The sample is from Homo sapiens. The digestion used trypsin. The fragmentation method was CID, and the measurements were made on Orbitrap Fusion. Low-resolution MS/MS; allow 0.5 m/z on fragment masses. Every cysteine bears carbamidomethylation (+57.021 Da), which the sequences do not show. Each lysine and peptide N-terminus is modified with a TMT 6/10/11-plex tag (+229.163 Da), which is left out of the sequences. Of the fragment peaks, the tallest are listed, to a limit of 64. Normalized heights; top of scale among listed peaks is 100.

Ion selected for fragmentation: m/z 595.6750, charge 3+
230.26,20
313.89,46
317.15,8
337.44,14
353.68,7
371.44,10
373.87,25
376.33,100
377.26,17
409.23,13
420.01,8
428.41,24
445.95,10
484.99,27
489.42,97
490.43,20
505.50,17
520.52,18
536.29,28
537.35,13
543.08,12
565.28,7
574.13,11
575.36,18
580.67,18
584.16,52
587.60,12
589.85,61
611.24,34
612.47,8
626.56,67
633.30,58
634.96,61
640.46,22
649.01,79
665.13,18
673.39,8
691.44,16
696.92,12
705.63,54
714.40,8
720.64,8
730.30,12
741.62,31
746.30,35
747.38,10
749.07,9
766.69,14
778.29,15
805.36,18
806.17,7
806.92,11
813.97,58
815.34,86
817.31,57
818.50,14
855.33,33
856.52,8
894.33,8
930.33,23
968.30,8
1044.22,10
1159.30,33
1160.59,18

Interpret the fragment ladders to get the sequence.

Precursor m/z 595.6750 at 3+ works out to 1784.003 Da neutral mass.

y series read C-terminus first; origin at water plus a proton (19.018):
y1 376.33: +357.31 = K(+229.16)
y2 489.42: +113.09 = L/I
y3 626.56: +137.14 = H
y4 741.62: +115.06 = D
y5 855.33: +113.71 = N
y6 968.30: +112.97 = L/I
Gap between the last y ion and the whole peptide (MH+): 816.71 = an unread stretch

From the N-terminus, the b series, with one proton (1.007) as its origin:
b1 317.15: +316.14 = S with the terminal +229.16
b 633.30: +316.15 = a gap that may be C(+57.02) + R (this step gives no order)
b 746.30: +113.00 = L/I
b 817.31: +71.01 = A
b 930.33: +113.02 = L/I
b 1159.30: +228.97 = a gap that may be D + N, or Q + T (this step gives no order)
Last b ion to MH+ minus water: 607.70 = an unread stretch

Sequence with mass gaps: S[316.15 Da]LALNDHLK. Mass does not tell L from I, so L stands for either.

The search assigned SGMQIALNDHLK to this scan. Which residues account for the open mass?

The gap of 316.15 is GMQ, calculated 316.121.
Total: 1784.002 Da calculated, 1784.003 Da from the precursor.

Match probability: 0.99
Ion assignments: y3++ = 313.89; b1 = 317.15; y1 = 376.33; y1 isotope = 377.26; b6++ = 409.23; y5++ = 428.41; y6++ = 484.99; y2 = 489.42; y2 isotope = 490.43; y7++ = 520.52; b9++ = 580.67; precursor-H2O+++ = 589.85; y3 = 626.56; b4 = 633.30; b10++ = 649.01; b11++ = 705.63; y4 = 741.62; b5 = 746.30; b5 isotope = 747.38; b6 = 817.31; b6 isotope = 818.50; y5 = 855.33; y5 isotope = 856.52; b7 = 930.33; y6 = 968.30; b9 = 1159.30